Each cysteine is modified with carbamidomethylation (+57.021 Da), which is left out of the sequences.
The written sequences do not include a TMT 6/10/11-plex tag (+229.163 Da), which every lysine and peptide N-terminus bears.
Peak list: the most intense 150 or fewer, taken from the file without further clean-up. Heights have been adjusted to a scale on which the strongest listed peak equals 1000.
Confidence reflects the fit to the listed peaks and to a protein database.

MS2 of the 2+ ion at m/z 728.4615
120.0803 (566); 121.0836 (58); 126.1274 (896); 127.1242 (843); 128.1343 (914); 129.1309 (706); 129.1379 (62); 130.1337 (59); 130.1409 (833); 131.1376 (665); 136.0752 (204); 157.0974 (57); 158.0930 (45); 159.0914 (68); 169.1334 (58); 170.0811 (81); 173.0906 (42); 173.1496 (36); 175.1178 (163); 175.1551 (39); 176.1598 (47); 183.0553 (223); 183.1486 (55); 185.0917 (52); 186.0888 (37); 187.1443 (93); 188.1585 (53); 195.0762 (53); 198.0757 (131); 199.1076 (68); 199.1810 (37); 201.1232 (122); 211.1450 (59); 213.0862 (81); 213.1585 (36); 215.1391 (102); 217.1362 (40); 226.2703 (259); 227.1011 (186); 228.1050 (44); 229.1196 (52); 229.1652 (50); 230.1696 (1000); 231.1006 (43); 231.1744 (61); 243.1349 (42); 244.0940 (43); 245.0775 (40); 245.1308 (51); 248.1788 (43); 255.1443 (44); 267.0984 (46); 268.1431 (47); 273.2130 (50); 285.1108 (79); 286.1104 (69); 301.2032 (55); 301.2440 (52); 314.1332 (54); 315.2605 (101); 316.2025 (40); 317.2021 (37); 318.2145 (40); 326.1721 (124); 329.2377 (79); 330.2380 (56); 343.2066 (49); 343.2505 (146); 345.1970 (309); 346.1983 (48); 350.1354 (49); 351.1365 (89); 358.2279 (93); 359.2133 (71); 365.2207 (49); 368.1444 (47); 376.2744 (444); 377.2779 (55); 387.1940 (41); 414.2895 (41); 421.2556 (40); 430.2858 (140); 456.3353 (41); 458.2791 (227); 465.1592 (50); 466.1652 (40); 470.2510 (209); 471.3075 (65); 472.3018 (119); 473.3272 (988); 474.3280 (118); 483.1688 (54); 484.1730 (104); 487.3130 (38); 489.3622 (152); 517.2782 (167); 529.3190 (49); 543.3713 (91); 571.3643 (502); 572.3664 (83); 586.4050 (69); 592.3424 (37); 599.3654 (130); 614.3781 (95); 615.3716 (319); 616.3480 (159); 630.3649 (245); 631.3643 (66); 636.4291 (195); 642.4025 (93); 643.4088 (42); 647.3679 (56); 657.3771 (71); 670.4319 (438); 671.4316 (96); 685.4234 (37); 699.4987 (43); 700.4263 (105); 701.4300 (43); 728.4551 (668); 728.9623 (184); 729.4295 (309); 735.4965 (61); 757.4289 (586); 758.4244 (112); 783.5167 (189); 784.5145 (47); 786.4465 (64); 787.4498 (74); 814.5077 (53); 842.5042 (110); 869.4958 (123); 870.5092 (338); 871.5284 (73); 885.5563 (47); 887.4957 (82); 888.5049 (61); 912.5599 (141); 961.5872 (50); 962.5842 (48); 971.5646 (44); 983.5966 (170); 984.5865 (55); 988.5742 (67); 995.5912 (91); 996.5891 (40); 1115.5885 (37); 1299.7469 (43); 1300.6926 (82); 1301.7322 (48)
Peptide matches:
#1 DILADLIPK (confidence 0.99)
Modified residues: only the fixed ones | Formula: C62[13C]8H120N12[15N]2O18 | Theoretical neutral mass: 1454.9114 Da | Precursor error: -2.0 ppm | Backbone bonds with an ion: 8 of 8 | Observed mass: 1454.908 Da | Residues the ladder does not order: none
Peak identities: 126.1274 (tag reporter) | 127.1242 (tag reporter) | 128.1343 (tag reporter) | 129.1309 (tag reporter) | 129.1379 (tag reporter) | 130.1337 (tag reporter) | 130.1409 (tag reporter) | 131.1376 (tag reporter) | 230.1696 (tag ion) | 231.1744 (tag ion 13C) | 345.1970 (b_1) | 346.1983 (b_1 13C) | 376.2744 (y_1) | 377.2779 (y_1 13C) | 430.2858 (a_2) | 458.2791 (b_2) | 473.3272 (y_2) | 474.3280 (y_2 13C) | 543.3713 (a_3) | 571.3643 (b_3) | 572.3664 (b_3 13C) | 586.4050 (y_3) | 642.4025 (b_4) | 643.4088 (b_4 13C) | 699.4987 (y_4) | 729.4295 (a_5) | 757.4289 (b_5) | 870.5092 (b_6) | 885.5563 (y_6) | 983.5966 (b_7)

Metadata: In terms of species, the sample is from Homo sapiens. Sample details: strain: SaOS-2; material: osteosarcoma cells; tmt mix: MST4 overexpression and empty vector control, three replicates each. The protease used was trypsin. Acquisition: HCD on Orbitrap Fusion.